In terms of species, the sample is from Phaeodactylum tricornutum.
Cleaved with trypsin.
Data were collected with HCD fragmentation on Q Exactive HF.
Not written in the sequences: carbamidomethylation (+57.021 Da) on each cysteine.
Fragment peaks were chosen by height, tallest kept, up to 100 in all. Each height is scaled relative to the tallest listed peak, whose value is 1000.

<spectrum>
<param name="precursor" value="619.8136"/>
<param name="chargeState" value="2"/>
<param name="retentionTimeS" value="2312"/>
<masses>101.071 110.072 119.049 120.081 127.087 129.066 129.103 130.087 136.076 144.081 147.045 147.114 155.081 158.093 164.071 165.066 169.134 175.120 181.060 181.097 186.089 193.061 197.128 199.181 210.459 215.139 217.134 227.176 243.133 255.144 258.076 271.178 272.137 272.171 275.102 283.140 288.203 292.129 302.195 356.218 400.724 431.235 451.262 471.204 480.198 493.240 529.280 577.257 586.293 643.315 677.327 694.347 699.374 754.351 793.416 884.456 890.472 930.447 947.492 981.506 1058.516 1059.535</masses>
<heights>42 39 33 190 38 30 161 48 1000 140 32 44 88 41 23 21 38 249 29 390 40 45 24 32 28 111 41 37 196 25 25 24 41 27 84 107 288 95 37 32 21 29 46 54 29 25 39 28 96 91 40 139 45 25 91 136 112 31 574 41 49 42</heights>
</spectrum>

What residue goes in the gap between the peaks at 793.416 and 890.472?
A gap of 97.056 fits proline (P), residue mass 97.053.

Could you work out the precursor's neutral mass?
The neutral mass is 1237.613 Da, from (m/z − 1.00728) × 2.

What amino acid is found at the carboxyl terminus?
Arginine, written R.

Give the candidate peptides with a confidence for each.
#1 YQGPVNEYIR | 99%

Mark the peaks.
101.07 (imm. Q); 127.09 (internal-GP-CO); 136.08 (imm. Y); 155.08 (internal-GP); 158.09 (y1-NH3); 169.13 (internal-PV-CO); 175.12 (y1); 186.09 (internal-QG); 197.13 (internal-PV); 271.18 (y2-NH3); 275.10 (b2-NH3); 283.14 (internal-QGP); 288.20 (y2); 292.13 (b2); 451.26 (y3); 529.28 (y9-H2O^2); 677.33 (y5-NH3); 694.35 (y5); 793.42 (y6); 890.47 (y7); 947.49 (y8); 1058.52 (y9-NH3)

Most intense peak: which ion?
Ion: imm. Y. m/z: 136.076. Corresponds to the immonium ion of tyrosine.

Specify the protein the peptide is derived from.
Uncharacterized protein (PHATRDRAFT_48198, B7G6B4), residues 23 to 32.